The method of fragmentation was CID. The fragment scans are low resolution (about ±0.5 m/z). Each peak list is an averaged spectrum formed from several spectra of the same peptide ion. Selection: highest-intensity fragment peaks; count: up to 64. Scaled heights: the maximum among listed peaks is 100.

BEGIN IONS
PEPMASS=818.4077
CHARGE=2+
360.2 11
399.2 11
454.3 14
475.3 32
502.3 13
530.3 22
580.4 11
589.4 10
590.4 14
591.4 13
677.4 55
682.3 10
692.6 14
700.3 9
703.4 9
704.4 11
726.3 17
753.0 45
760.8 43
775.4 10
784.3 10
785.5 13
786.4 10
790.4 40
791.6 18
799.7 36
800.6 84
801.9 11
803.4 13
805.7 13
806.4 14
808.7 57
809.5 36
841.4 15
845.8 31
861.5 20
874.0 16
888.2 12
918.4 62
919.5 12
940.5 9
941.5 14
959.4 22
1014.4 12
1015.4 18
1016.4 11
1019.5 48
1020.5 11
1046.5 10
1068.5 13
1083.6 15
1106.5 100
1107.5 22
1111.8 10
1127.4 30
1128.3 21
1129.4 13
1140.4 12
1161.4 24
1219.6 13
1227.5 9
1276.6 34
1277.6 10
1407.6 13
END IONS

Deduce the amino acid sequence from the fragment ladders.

The precursor at m/z 818.4077 with charge 2+ has a neutral mass of 1634.801 Da.

The y-ion series, read from the C-terminus, with a start of 19.018 (water plus a proton):
y 475.3: +456.3 = an unassigned stretch
y 590.4: +115.1 = D
y 677.4: +87.0 = S
y 790.4: +113.0 = L/I
y 861.5: +71.1 = A
y 918.4: +56.9 = G
y 1019.5: +101.1 = T
y 1106.5: +87.0 = S
y 1219.6: +113.1 = L/I
y 1276.6: +57.0 = G
y 1407.6: +131.0 = M
Subtract the last y ion from the whole peptide (MH+): 228.2 = possibly D + L/I, or E + V, or M + P, or N + N (order not shown)

Stepping through the b ions from the N-terminus, beginning from a proton (1.007):
b 360.2: +359.2 = an unassigned stretch
b 530.3: +170.1 = possibly A + V, or G + L/I (order not shown)
b 775.4: +245.1 = possibly M + N (order not shown)
b 959.4: +184.0 = possibly A + L/I, or P + S (order not shown)
b 1046.5: +87.1 = S
b 1161.4: +114.9 = D
MH+ - H2O - last b ion: 456.4 = an unassigned stretch

Putting the steps together: [228.2]MGLSTGALSD[456.3]. This is not a full sequence. L = Leu or Ile.

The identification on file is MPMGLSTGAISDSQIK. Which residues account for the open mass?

MP accounts for the 228.2 gap (calc. 228.093).
SQIK accounts for the 456.3 gap (calc. 456.270).
Total: 1634.801 Da calculated, 1634.801 Da from the precursor.

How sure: 99%
Annotated peaks: 360.2 (b3), 399.2 (b4-H2O), 475.3 (y4), 502.3 (a5), 530.3 (b5), 590.4 (y5), 677.4 (y6), 700.3 (b7-H2O), 704.4 (y14^2), 753.0 (y15^2), 775.4 (b8), 790.4 (y7), 791.6 (y7 13C), 861.5 (y8), 918.4 (y9), 919.5 (y9 13C), 941.5 (b10-H2O), 959.4 (b10), 1019.5 (y10), 1020.5 (y10 13C), 1046.5 (b11), 1106.5 (y11), 1107.5 (y11 13C), 1161.4 (b12), 1219.6 (y12), 1276.6 (y13), 1277.6 (y13 13C), 1407.6 (y14)